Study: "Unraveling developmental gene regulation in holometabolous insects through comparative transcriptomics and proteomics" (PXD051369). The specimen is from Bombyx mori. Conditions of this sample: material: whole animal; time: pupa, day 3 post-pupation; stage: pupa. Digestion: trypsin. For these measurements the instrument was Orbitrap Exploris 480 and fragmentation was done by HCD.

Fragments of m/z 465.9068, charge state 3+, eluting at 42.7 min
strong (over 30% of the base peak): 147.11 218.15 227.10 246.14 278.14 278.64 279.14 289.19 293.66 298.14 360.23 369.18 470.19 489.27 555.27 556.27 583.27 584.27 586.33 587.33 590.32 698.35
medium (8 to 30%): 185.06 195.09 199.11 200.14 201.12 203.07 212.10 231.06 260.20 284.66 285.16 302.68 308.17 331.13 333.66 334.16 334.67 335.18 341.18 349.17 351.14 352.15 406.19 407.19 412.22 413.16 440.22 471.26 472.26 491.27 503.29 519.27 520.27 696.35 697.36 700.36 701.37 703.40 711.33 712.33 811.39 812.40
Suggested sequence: M(ox)QHGLINPEAAAK [0.99]
Modified residues: oxidation on M1
Precursor error: +0.7 ppm
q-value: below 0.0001
Protein match: Sex-specific storage-protein 2 (SP2, P20613)
Organism: Bombyx mori
Measured neutral mass: 1394.699 Da
Peak assignments: [(147.11, "y1"), (218.15, "y2"), (289.19, "y3"), (360.23, "y4"), (489.27, "y5"), (586.33, "y6"), (293.66, "y6^2"), (700.36, "y7"), (413.16, "b3"), (470.19, "b4"), (583.27, "b5"), (696.35, "b6"), (200.14, "y2-H2O"), (201.12, "y2-NH3"), (471.26, "y5-H2O"), (284.66, "y6-H2O^2"), (212.10, "b2-CH4SO"), (349.17, "b3-CH4SO"), (519.27, "b5-CH4SO"), (555.27, "a5"), (698.35, "parent^2"), (298.14, "internal PEA"), (308.17, "internal HGL"), (369.18, "internal PEAA"), (440.22, "internal PEAAA")]